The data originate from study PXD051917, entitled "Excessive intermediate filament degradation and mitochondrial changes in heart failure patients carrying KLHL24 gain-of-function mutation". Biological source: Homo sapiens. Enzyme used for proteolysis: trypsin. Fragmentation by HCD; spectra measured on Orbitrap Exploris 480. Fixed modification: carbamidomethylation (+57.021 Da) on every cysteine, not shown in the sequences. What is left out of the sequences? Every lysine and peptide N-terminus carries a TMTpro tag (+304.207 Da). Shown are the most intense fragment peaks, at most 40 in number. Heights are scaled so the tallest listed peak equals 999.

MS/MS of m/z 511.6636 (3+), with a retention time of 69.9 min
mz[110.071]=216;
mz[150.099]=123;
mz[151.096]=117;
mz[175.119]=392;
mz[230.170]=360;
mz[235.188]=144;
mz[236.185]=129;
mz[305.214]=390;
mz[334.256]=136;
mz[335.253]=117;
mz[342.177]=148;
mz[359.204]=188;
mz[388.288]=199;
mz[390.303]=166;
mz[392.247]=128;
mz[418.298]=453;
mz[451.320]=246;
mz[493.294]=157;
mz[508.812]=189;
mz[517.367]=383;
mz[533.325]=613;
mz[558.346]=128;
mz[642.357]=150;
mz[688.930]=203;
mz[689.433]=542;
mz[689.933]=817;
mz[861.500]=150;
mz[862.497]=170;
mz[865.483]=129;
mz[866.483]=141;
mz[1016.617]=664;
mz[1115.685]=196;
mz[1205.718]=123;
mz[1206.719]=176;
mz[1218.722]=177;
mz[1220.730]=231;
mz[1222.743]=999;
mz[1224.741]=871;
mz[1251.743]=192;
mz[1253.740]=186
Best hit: IVPQKPSR
Certainty: 99%
PTMs: only the fixed ones | Molecular formula: C57[13C]14H123N15[15N]4O17 | Calculated mass: 1531.9695 Da | Precursor error: -0.4 ppm | Share of listed intensity explained: 29% | Bonds covered: 4 of 7 | Protein match: Titin (TTN, Q8WZ42) | Neutral mass: 1531.969 Da | Residues whose order the peaks leave open: P3-K5, P6-S7
Annotation:
y1 175.119
y3 359.204
y6 1016.617
y6++ 508.812
y7 1115.685
y7++ 558.346
b1 418.298
b2 517.367
y3-NH3 342.177
a1 390.303
intact tag 305.214